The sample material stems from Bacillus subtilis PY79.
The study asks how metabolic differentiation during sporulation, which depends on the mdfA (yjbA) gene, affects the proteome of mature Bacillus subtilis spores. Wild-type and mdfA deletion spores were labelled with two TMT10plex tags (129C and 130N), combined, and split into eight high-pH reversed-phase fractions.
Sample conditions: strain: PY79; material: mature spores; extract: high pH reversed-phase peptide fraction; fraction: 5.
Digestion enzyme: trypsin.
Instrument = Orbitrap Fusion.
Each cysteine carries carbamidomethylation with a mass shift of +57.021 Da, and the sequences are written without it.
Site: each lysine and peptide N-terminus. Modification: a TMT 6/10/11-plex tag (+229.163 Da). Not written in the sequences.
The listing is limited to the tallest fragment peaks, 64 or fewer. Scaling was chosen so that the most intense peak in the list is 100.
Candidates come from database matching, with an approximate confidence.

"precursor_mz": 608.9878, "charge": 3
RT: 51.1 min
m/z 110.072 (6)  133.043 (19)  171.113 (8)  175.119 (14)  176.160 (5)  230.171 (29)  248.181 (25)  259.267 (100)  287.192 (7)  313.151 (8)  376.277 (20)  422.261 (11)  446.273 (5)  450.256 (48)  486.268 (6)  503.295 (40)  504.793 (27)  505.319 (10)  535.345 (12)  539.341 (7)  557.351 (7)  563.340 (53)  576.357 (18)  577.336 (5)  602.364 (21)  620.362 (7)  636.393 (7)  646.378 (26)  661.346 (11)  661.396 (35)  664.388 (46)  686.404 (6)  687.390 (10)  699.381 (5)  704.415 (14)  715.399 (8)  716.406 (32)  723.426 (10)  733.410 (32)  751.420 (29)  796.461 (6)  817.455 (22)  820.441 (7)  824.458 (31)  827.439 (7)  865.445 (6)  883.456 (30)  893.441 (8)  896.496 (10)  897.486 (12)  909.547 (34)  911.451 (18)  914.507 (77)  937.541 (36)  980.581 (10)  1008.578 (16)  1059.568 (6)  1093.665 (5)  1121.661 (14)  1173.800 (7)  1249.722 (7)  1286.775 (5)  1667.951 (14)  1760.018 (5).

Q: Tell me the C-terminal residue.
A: Arginine, symbol R.

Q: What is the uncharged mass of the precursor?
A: 1823.942 Da, from (m/z − 1.00728) × 3.

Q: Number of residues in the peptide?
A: Residues: 15.

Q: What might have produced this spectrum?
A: GYLTSCPTNVGTGLR
Est. probability: 99%

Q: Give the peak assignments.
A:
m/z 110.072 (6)[n/a]  133.043 (19)[imm. C(cam)]  171.113 (8)[internal-GL]  175.119 (14)[y1]  176.160 (5)[n/a]  230.171 (29)[cleaved tag]  248.181 (25)[n/a]  259.267 (100)[n/a]  287.192 (7)[b1]  313.151 (8)[internal-PTN]  376.277 (20)[n/a]  422.261 (11)[a2]  446.273 (5)[y4]  450.256 (48)[b2]  486.268 (6)[y5-NH3]  503.295 (40)[y5]  504.793 (27)[n/a]  505.319 (10)[n/a]  535.345 (12)[a3]  539.341 (7)[n/a]  557.351 (7)[n/a]  563.340 (53)[b3]  576.357 (18)[n/a]  577.336 (5)[n/a]  602.364 (21)[y6]  620.362 (7)[n/a]  636.393 (7)[a4]  646.378 (26)[b4-H2O]  661.346 (11)[n/a]  661.396 (35)[n/a]  664.388 (46)[b4]  686.404 (6)[n/a]  687.390 (10)[n/a]  699.381 (5)[y7-NH3]  704.415 (14)[n/a]  715.399 (8)[n/a]  716.406 (32)[y7]  723.426 (10)[a5]  733.410 (32)[b5-H2O]  751.420 (29)[b5]  796.461 (6)[n/a]  817.455 (22)[y8]  820.441 (7)[n/a]  824.458 (31)[n/a]  827.439 (7)[n/a]  865.445 (6)[n/a]  883.456 (30)[a6]  893.441 (8)[b6-H2O]  896.496 (10)[y9-H2O]  897.486 (12)[y9-NH3]  909.547 (34)[n/a]  911.451 (18)[b6]  914.507 (77)[y9]  937.541 (36)[n/a]  980.581 (10)[n/a]  1008.578 (16)[n/a]  1059.568 (6)[n/a]  1093.665 (5)[n/a]  1121.661 (14)[n/a]  1173.800 (7)[n/a]  1249.722 (7)[n/a]  1286.775 (5)[n/a]  1667.951 (14)[n/a]  1760.018 (5)[n/a].